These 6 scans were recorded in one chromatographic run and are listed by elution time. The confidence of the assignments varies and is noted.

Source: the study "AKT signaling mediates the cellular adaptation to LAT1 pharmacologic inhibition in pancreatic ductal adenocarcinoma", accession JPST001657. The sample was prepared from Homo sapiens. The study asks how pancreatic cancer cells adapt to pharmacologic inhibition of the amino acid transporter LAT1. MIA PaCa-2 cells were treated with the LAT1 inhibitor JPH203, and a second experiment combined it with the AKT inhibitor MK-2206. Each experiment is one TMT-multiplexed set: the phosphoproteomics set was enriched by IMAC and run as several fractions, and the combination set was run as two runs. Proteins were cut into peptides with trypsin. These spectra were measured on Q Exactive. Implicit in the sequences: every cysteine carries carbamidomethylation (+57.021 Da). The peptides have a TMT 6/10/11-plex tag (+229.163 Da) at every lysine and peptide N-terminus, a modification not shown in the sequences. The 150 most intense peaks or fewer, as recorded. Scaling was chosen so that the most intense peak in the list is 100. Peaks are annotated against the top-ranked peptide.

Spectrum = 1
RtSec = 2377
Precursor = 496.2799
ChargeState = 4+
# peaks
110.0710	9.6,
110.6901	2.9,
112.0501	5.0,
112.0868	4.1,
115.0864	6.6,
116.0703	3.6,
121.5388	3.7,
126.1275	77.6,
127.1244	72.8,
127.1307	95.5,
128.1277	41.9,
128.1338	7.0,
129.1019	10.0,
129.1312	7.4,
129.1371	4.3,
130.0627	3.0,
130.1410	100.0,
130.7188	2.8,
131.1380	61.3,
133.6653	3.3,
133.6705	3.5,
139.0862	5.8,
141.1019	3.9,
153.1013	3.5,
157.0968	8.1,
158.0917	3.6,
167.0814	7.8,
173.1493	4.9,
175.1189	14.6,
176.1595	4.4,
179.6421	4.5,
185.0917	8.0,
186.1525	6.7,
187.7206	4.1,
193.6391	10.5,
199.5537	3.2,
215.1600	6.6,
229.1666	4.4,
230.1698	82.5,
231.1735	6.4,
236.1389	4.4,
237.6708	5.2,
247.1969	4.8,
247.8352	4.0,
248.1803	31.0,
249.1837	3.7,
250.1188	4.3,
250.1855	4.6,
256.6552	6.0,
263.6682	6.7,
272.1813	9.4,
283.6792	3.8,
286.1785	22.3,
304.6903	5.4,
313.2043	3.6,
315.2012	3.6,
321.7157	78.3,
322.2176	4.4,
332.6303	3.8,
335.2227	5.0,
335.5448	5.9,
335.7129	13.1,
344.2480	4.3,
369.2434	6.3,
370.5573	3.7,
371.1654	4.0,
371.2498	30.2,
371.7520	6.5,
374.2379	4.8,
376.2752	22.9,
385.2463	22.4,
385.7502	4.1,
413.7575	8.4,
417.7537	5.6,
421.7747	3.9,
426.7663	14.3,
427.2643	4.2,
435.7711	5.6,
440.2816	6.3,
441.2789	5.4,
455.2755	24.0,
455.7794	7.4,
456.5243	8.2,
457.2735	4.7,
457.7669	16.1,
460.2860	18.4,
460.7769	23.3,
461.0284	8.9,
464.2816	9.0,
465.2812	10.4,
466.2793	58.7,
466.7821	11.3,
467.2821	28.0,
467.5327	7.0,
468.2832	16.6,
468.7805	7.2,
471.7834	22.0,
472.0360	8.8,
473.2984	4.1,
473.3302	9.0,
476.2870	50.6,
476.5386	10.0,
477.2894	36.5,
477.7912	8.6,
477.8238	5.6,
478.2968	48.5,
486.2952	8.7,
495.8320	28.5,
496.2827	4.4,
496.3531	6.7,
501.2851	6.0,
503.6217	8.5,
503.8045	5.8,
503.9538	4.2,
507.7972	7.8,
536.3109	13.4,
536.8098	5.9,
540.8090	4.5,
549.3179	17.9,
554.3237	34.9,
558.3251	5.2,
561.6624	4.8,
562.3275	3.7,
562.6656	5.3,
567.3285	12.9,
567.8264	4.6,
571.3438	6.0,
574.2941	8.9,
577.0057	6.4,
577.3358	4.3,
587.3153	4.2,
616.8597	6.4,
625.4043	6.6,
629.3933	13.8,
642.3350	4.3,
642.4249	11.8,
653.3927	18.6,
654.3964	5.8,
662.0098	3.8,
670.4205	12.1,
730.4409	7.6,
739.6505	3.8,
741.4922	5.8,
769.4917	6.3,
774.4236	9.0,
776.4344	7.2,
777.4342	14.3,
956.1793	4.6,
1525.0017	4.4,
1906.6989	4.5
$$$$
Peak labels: y1 +K at 376.2752, y4++ +TNR at 374.2379, y5++ +S at 417.7537, y6++ +P at 466.2793, b1++ +R at 193.6391, b3 +AN at 571.3438, b3++ at 286.1785, b4 +V at 670.4205, b4++ at 335.7129, b5 +V at 769.4917, b5++ at 385.2463, b6++ +T at 435.7711, y3-NH3 at 629.3933, y3-NH3++ at 315.2012, y4-NH3 at 730.4409, y6-H2O++ at 457.2735, y6-NH3++ at 457.7669, y7-H3PO4++ at 507.7972, y8-H3PO4++ at 558.3251, b2-NH3 at 440.2816, b3-NH3 at 554.3237, b4-NH3 at 653.3927, b6-H2O++ at 426.7663, a4 at 642.4249, a5 at 741.4922, prec-H3PO4++++ at 471.7834, immonium R-NH3 at 112.0868, tag ion at 230.1698, reporter at 126.1275, reporter at 127.1244, reporter at 127.1307, reporter at 128.1277, reporter at 128.1338, reporter at 129.1312, reporter at 129.1371, reporter at 130.1410, reporter at 131.1380, tag ion isotope at 231.1735, b5++ isotope at 385.7502, b6-H2O++ isotope at 427.2643, y6++ isotope at 466.7821, prec-H3PO4++++ isotope at 472.0360, b4-NH3 isotope at 654.3964
Ranking:
1. RANVVTT[+79.9663]PSTNRK, 85%
2. RANVVT[+79.9663]TPSTNRK, 10%

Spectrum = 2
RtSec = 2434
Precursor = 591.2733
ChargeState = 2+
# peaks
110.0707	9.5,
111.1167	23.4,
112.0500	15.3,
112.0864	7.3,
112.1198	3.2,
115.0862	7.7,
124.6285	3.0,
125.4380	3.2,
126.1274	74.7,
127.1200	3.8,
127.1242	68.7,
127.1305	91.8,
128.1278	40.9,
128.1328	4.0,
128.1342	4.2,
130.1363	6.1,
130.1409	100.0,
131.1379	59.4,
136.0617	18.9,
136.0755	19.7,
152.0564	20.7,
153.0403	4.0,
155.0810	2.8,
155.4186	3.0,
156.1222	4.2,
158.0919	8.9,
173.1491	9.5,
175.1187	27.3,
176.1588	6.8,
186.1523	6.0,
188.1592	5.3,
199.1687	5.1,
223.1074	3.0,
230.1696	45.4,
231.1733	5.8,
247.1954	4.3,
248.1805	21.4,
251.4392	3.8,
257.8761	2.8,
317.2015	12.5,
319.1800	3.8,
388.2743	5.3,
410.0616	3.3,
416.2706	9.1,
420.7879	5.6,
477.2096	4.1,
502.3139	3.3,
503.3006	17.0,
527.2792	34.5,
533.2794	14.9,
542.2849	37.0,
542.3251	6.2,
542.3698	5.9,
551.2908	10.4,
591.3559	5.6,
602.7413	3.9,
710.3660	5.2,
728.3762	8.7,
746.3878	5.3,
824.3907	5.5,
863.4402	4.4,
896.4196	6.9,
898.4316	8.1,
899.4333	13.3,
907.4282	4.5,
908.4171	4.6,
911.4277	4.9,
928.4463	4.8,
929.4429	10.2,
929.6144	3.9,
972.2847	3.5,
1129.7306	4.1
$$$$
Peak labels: y1 +R at 175.1187, b1 +S at 317.2015, b2 +V at 416.2706, b3 +S at 503.3006, y1-NH3 at 158.0919, b6-H3PO4 at 746.3878, a2 at 388.2743, prec-H3PO4++ at 542.2849, immonium R-NH3 at 112.0864, immonium Y at 136.0755, tag ion at 230.1696, reporter at 126.1274, reporter at 127.1200, reporter at 127.1242, reporter at 127.1305, reporter at 128.1278, reporter at 128.1328, reporter at 128.1342, reporter at 130.1363, reporter at 130.1409, reporter at 131.1379, tag ion isotope at 231.1733
Ranking:
1. SVSSS[+79.9663]SYR, 35%
2. SVSSSS[+79.9663]YR, 30%
3. SVSS[+79.9663]SSYR, 20%
4. SVSSSSY[+79.9663]R, 5%

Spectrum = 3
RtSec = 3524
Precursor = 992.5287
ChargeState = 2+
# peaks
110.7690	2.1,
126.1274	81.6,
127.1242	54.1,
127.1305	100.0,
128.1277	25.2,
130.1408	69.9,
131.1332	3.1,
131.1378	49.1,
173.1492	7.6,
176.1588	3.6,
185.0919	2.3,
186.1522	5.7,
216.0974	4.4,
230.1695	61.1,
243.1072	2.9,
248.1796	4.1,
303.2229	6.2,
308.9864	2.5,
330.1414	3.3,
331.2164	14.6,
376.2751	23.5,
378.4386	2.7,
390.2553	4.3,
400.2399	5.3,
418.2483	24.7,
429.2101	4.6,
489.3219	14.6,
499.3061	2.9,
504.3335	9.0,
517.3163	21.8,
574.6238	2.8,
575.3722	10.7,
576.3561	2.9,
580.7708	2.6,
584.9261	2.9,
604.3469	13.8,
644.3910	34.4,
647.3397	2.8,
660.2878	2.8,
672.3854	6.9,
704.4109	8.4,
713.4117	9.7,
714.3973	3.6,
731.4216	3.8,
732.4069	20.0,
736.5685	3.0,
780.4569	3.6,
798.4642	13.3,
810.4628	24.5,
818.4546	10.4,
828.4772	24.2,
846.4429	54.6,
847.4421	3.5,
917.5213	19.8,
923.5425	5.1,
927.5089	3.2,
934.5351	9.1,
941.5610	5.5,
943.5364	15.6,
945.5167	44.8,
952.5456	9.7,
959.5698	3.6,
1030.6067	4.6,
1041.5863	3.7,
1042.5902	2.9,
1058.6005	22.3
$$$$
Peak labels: y1 +K at 376.2751, y2 +Q at 504.3335, y3 +A at 575.3722, b1 +T at 331.2164, b2 +S at 418.2483, b3 +V at 517.3163, b4 +S at 604.3469, b5 +Q at 732.4069, b6 +N at 846.4429, b7 +V at 945.5167, b8 +I at 1058.6005, y4-H3PO4 at 644.3910, y5-H3PO4 at 731.4216, y6-H3PO4 at 828.4772, y7-H3PO4 at 941.5610, b2-H2O at 400.2399, b3-H2O at 499.3061, b5-H2O at 714.3973, b7-H2O at 927.5089, a1 at 303.2229, a2 at 390.2553, a3 at 489.3219, a4 at 576.3561, a5 at 704.4109, a6 at 818.4546, a7 at 917.5213, a8 at 1030.6067, prec-H3PO4++ at 943.5364, PS internal at 185.0919, SQ internal at 216.0974, QN internal at 243.1072, SQN internal at 330.1414, VSQN internal at 429.2101, tag ion at 230.1695, reporter at 126.1274, reporter at 127.1242, reporter at 127.1305, reporter at 128.1277, reporter at 130.1408, reporter at 131.1332, reporter at 131.1378, b6 isotope at 847.4421
Ranking:
1. TSVSQNVIPSS[+79.9663]AQK, 90%
2. TSVSQNVIPS[+79.9663]SAQK, 10%

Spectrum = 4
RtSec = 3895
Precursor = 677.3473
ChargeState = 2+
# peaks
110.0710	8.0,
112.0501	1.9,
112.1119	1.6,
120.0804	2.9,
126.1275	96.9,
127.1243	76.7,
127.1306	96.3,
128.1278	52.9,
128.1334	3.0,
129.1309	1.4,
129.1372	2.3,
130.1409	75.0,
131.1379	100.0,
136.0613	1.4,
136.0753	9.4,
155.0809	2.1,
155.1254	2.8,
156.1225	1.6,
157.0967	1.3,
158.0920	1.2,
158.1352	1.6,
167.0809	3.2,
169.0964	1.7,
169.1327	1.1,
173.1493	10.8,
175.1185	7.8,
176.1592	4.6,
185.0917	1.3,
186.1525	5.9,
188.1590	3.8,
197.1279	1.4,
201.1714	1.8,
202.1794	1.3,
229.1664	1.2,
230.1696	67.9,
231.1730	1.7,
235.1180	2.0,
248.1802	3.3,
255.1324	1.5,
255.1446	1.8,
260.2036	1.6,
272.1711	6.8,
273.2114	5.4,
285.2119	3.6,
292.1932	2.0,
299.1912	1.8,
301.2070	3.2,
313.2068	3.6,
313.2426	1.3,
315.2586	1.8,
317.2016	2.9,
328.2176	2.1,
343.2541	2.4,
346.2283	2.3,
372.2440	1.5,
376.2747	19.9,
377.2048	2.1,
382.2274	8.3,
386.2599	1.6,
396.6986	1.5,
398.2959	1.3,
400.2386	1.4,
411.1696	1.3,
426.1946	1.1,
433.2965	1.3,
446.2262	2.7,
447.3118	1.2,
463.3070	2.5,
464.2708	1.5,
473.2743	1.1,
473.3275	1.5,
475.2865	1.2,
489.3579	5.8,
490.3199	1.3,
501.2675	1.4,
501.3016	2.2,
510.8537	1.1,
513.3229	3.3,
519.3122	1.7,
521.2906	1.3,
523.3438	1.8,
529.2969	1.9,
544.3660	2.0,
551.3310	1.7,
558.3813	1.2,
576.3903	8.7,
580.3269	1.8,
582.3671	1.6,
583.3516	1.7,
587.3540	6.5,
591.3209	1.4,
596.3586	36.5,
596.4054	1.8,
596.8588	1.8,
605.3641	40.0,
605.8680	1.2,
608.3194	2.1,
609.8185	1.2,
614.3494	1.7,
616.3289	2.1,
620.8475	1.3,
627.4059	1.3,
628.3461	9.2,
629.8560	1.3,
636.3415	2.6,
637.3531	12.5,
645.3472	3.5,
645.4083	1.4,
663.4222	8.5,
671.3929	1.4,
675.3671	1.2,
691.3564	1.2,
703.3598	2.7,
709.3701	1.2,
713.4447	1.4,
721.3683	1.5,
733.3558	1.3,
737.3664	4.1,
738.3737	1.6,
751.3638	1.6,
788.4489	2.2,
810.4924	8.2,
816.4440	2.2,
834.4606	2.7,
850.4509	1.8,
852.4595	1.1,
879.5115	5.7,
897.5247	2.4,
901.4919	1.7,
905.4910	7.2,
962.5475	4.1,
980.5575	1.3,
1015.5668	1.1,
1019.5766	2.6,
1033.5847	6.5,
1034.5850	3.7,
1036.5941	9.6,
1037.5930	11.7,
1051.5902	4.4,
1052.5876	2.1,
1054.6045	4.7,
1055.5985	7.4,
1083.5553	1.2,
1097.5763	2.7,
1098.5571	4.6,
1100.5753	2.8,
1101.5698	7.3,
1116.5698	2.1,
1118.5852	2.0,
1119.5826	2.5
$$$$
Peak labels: y1 +K at 376.2747, y2 +L at 489.3579, y3 +S at 576.3903, y4 +S at 663.4222, y5 +F at 810.4924, b1 +M[+15.9949] at 377.2048, y3-H2O at 558.3813, y4-H2O at 645.4083, y6-H3PO4 at 879.5115, b2-H3PO4 at 446.2262, prec-CH4SO++ at 645.3472, immonium F at 120.0804, tag ion at 230.1696, reporter at 126.1275, reporter at 127.1243, reporter at 127.1306, reporter at 128.1278, reporter at 128.1334, reporter at 129.1309, reporter at 129.1372, reporter at 130.1409, reporter at 131.1379, tag ion isotope at 231.1730
Ranking:
1. M[+15.9949]S[+79.9663]FSSLK, 90%

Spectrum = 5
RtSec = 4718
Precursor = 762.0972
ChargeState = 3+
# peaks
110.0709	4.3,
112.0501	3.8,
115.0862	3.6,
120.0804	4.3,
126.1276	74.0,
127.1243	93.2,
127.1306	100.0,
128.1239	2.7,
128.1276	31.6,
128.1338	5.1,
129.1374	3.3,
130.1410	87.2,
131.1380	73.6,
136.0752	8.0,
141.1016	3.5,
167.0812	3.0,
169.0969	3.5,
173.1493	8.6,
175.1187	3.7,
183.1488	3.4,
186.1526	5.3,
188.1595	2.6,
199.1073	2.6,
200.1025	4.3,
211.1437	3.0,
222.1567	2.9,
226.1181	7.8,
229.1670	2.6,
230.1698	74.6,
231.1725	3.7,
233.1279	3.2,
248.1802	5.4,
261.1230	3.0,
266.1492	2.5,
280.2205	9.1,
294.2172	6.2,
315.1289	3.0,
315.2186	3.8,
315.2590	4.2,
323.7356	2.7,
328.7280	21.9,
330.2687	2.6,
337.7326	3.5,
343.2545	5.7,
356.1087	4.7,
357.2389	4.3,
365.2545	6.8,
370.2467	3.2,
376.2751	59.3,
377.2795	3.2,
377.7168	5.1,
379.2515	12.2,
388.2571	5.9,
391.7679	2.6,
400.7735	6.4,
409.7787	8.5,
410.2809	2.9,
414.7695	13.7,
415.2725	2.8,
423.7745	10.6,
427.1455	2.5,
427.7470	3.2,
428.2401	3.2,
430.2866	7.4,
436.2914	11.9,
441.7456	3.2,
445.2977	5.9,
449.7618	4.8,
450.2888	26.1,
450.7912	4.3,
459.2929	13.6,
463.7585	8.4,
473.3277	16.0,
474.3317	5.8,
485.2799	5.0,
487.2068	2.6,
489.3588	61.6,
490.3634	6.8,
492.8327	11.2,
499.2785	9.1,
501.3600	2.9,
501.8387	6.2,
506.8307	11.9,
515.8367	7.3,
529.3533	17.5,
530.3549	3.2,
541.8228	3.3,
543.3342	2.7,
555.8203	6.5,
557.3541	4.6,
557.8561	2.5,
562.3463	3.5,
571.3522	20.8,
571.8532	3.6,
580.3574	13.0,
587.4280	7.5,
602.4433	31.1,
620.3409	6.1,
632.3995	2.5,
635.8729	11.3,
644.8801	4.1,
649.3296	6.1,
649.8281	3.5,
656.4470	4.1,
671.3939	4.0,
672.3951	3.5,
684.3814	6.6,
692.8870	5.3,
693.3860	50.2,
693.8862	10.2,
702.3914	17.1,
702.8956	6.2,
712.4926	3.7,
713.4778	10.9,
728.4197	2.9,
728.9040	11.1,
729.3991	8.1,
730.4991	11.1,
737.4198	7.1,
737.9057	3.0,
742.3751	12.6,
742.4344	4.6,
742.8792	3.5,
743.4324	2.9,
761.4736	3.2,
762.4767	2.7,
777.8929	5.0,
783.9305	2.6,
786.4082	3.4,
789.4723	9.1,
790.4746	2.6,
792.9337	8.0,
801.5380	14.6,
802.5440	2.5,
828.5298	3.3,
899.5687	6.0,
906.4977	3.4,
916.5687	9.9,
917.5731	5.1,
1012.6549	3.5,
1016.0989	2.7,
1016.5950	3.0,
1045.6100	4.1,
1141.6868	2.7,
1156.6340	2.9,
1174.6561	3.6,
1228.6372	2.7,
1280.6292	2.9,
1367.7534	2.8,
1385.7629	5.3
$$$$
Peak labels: y1 +K at 376.2751, y2 +L at 489.3588, y3 +I at 602.4433, y4 +Q at 730.4991, y5 +A at 801.5380, y6 +D at 916.5687, y7 +E at 1045.6100, y8 +E at 1174.6561, b1 +K at 587.4280, b1++ at 294.2172, b2++ +S[+79.9663] at 377.7168, b3++ +T at 428.2401, b4++ +A at 463.7585, b5++ +A at 499.2785, b6++ +L at 555.8203, b7++ +E at 620.3409, b9++ +ED at 742.3751, b10++ +A at 777.8929, y4-H2O at 712.4926, y4-NH3 at 713.4778, y4-NH3++ at 357.2389, y8-H2O at 1156.6340, b2-H3PO4 at 656.4470, b2-H3PO4++ at 328.7280, b3-H3PO4++ at 379.2515, b4-H3PO4 at 828.5298, b4-H3PO4++ at 414.7695, b5-H3PO4 at 899.5687, b5-H3PO4++ at 450.2888, b6-H3PO4 at 1012.6549, b6-H3PO4++ at 506.8307, b7-H3PO4 at 1141.6868, b7-H3PO4++ at 571.3522, b8-H3PO4++ at 635.8729, b9-H3PO4 at 1385.7629, b9-H3PO4++ at 693.3860, b10-H3PO4++ at 728.9040, b11-H3PO4++ at 792.9337, AQ internal at 200.1025, DAQ internal at 315.1289, LEED internal at 487.2068, tag ion at 230.1698, reporter at 126.1276, reporter at 127.1243, reporter at 127.1306, reporter at 128.1239, reporter at 128.1276, reporter at 128.1338, reporter at 129.1374, reporter at 130.1410, reporter at 131.1380, tag ion isotope at 231.1725, y1 isotope at 377.2795, b4-H3PO4++ isotope at 415.2725, b5-H3PO4++ isotope at 450.7912, y2 isotope at 490.3634, b7-H3PO4++ isotope at 571.8532, b9-H3PO4++ isotope at 693.8862, b10-H3PO4++ isotope at 729.3991, b9++ isotope at 742.8792, y5 isotope at 802.5440, y6 isotope at 917.5731
Ranking:
1. KS[+79.9663]TAALEEDAQILK, 95%

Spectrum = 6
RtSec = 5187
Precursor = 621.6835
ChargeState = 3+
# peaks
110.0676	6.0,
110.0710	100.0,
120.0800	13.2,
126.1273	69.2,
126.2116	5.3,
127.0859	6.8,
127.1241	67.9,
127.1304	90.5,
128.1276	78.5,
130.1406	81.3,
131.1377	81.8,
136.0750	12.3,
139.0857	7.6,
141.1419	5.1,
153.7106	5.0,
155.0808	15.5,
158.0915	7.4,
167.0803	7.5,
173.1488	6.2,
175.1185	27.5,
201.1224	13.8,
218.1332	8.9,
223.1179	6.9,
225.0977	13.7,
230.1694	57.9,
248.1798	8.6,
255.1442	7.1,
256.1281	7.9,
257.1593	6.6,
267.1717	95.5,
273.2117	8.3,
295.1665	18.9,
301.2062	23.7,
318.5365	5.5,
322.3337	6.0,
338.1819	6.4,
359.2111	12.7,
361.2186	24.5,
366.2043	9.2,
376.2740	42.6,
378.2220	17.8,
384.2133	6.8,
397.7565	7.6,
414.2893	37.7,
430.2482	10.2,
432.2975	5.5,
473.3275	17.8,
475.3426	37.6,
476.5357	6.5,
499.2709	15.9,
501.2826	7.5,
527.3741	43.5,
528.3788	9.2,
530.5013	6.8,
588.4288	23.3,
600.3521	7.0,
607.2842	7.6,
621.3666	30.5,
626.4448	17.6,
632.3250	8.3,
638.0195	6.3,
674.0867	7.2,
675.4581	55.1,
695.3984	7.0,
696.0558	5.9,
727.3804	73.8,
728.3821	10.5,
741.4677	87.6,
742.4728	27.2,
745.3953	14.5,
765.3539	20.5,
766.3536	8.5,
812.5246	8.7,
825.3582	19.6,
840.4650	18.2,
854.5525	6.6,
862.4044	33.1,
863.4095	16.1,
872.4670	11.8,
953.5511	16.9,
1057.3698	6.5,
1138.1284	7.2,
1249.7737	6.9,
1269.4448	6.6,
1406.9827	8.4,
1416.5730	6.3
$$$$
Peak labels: y1 +K at 376.2740, y2 +V at 475.3426, y3 +I at 588.4288, y4 +S at 675.4581, y5 +H at 812.5246, b1 +E at 359.2111, b2 +A at 430.2482, b5 +S[+79.9663]ID at 825.3582, y5-H2O++ at 397.7565, y9-NH3 at 1249.7737, b3-H3PO4 at 499.2709, b5-H3PO4 at 727.3804, b6-H3PO4 at 840.4650, b7-H3PO4 at 953.5511, b11-H3PO4++ at 695.3984, LHS internal at 338.1819, immonium H at 110.0710, tag ion at 230.1694, reporter at 126.1273, reporter at 127.1241, reporter at 127.1304, reporter at 128.1276, reporter at 130.1406, reporter at 131.1377, b5-H3PO4 isotope at 728.3821
Ranking:
1. EAS[+79.9663]IDILHSIVK, 99%